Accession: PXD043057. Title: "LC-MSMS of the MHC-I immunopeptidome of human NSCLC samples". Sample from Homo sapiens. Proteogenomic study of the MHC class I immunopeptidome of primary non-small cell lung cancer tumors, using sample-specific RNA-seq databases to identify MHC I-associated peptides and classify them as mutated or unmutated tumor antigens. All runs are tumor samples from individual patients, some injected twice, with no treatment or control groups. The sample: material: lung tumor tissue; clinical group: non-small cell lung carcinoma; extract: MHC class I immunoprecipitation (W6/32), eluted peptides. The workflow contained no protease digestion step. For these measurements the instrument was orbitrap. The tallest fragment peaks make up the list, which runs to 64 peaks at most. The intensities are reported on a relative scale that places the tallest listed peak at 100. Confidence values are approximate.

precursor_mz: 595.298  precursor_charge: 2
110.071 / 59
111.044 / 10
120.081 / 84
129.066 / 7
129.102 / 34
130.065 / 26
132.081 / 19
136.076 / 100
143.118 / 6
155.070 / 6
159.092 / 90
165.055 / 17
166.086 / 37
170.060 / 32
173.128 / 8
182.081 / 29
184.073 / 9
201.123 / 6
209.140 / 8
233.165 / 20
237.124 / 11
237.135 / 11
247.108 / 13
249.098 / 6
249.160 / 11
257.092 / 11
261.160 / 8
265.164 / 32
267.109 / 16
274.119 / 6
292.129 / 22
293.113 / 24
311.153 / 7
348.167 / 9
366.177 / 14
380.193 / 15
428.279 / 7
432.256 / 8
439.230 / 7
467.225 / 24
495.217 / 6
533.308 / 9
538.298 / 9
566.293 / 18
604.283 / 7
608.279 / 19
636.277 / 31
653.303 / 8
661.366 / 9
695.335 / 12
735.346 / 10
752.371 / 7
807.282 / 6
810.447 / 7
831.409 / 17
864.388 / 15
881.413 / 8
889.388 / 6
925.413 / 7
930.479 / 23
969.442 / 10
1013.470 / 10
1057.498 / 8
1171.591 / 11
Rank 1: KQYIQYEAF, 99%
PTMs: none
Elemental formula: C57H80N12O16
Calculated mass: 1188.5815 Da
Share of listed intensity explained: 22%
From protein: Solute carrier family 53 member 1 (XPR1, Q9UBH6)
Position in protein: 17-25
Measured neutral mass: 1188.581 Da
Identified fragments:
y1 +F 166.086
y2 +A 237.124
b4 533.308
b5 +Q 661.366
y6-18 752.371
imm(F) 120.081
imm(Y) 136.076